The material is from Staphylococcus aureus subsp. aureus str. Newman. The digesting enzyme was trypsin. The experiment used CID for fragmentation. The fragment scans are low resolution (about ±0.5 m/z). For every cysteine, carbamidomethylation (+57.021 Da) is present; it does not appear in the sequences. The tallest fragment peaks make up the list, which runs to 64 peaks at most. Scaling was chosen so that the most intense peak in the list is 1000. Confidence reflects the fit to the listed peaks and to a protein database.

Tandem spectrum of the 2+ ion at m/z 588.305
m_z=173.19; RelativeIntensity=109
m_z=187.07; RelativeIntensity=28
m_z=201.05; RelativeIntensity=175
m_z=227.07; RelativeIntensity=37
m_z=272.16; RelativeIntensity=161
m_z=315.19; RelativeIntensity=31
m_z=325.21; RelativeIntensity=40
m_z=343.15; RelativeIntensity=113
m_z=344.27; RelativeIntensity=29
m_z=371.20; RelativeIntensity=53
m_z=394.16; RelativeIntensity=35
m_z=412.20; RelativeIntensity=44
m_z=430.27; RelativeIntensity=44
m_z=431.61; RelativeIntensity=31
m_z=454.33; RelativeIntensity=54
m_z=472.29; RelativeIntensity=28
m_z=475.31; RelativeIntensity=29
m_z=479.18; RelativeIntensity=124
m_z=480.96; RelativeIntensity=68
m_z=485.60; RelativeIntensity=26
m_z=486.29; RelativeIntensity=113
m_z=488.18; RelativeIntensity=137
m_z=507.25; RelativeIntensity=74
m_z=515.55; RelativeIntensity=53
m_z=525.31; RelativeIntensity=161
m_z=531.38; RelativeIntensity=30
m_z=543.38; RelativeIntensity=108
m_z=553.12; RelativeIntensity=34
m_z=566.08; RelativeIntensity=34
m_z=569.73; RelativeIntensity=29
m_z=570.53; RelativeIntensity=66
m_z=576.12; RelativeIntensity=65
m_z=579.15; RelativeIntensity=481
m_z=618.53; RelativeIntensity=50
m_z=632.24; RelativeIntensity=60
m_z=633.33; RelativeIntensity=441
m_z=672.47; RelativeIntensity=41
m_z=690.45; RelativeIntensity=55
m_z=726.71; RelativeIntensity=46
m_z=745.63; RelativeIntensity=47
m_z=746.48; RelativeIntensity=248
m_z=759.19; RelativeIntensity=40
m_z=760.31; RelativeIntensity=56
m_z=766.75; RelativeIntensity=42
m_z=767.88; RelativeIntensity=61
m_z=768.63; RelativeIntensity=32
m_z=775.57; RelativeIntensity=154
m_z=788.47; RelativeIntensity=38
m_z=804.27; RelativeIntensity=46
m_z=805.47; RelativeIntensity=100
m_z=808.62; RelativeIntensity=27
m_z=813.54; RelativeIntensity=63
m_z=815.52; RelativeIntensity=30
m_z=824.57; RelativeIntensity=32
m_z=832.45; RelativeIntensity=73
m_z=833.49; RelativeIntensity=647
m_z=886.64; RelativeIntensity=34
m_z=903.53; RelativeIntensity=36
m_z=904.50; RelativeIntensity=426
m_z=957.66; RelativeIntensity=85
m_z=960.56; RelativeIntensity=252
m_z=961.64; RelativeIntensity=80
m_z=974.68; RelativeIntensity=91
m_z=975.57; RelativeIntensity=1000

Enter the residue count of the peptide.
Number of residues: 11.

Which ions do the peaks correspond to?
- 173.19: a2
- 201.05: b2
- 272.16: b3
- 315.19: a4
- 325.21: b4-H2O
- 343.15: b4
- 371.20: y3
- 412.20: b5-H2O
- 430.27: b5
- 486.29: y4
- 488.18: y9²⁺
- 525.31: b6-H2O
- 543.38: b6
- 579.15: prec-H2O²⁺
- 633.33: y5
- 672.47: b7-H2O
- 690.45: b7
- 746.48: y6
- 805.47: b8
- 815.52: y7-H2O
- 833.49: y7
- 904.50: y8
- 975.57: y9

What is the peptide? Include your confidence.
SLAASLFDSEK(+8.01)
Assignment confidence: almost certain, 99%
Runners-up: none

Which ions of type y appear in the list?
y3, y4, y5, y6, y7, y8 and y9.